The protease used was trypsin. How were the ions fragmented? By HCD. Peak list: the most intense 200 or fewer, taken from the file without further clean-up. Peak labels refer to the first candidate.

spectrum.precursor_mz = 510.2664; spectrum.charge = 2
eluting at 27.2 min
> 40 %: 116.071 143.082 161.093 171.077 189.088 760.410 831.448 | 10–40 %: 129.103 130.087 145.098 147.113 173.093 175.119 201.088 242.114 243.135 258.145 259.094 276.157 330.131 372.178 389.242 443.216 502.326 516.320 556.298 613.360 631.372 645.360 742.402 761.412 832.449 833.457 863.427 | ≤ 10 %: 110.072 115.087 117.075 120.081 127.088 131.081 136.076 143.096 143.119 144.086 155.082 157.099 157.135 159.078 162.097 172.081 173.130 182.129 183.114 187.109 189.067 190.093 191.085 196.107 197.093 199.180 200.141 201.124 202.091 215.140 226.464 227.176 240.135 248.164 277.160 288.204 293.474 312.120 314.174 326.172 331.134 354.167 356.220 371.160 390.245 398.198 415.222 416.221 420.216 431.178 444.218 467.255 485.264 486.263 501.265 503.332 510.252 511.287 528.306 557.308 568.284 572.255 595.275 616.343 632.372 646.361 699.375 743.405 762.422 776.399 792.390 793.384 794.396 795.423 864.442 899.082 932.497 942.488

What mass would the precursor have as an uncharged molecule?
Take the m/z, subtract 1.00728, multiply what remains by 2, and you get 1018.518 Da.

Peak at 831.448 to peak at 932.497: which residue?
The spacing comes out at 101.049. That corresponds to threonine (T), residue mass 101.048.

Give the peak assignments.
ion	m/z
a2	161.09
y7	831.45
b2-H2O	171.08
b2	189.09
y6	760.41
y5	631.37
y7+i	832.45
y1	147.11
y1-H2O	129.10
y2	276.16
int. AEE	330.13
y3	389.24
y4	502.33
b3-H2O	242.11
int. AEEL	443.22
int. TA	173.09
y2-H2O	258.15
int. AE	201.09
int. TA-CO	145.10
y1-NH3	130.09
y6+i	761.41
int. EEL	372.18
y6-H2O	742.40
int. EL	243.14
y7+2i	833.46
int. EE	259.09
y5-H2O	613.36
y5+i	632.37
int. TA-H2O	155.08
int. EELL	485.26
int. ELL	356.22
int. EEL-H2O	354.17
int. LL-CO	199.18
y4+i	503.33
int. AEEL+i	444.22
int. LL	227.18
int. EL-CO	215.14
y2+i	277.16
y3+i	390.25
int. AEE+i	331.13
b2+i	190.09
b2-H2O+i	172.08
a2+i	162.10
int. AEE-H2O	312.12
int. AE+i	202.09
y6-H2O+i	743.41
y8	932.50
y6+2i	762.42
parent-H2O^2	501.27
int. EELL+i	486.26
b4-H2O	371.16
int. TAEE	431.18

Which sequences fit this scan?
STAEELLEK (99%)